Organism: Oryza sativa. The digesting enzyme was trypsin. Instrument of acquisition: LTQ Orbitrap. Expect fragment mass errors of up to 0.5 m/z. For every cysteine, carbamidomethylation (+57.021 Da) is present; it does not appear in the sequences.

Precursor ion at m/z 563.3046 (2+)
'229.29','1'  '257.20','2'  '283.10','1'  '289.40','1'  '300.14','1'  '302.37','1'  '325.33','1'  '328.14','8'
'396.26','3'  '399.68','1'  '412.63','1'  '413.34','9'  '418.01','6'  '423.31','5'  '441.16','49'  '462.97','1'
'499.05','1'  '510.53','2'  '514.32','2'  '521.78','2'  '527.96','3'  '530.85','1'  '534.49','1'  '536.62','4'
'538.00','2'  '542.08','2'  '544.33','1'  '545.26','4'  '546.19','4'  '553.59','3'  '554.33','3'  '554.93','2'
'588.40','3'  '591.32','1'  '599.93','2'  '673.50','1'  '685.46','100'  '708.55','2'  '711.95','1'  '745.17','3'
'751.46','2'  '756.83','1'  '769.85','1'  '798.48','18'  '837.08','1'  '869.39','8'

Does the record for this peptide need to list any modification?
No reportable modification.

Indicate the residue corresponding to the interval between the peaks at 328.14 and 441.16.
The gap comes to 113.02. The residue that fits is leucine or isoleucine (L/I), residue mass 113.08.

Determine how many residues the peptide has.
It contains 13 residues.

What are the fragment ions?
b5 328.14
a6 413.34
y4 418.01
b6-H2O 423.31
b6 441.16
p-H2O^2+ 554.33
y6 588.40
y7 685.46
b9 708.55
y8 798.48
y9 869.39

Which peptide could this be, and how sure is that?
* GGAAALPGIEGGR (0.99)

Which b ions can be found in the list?
b5, b6 and b9.

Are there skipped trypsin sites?
Zero missed sites.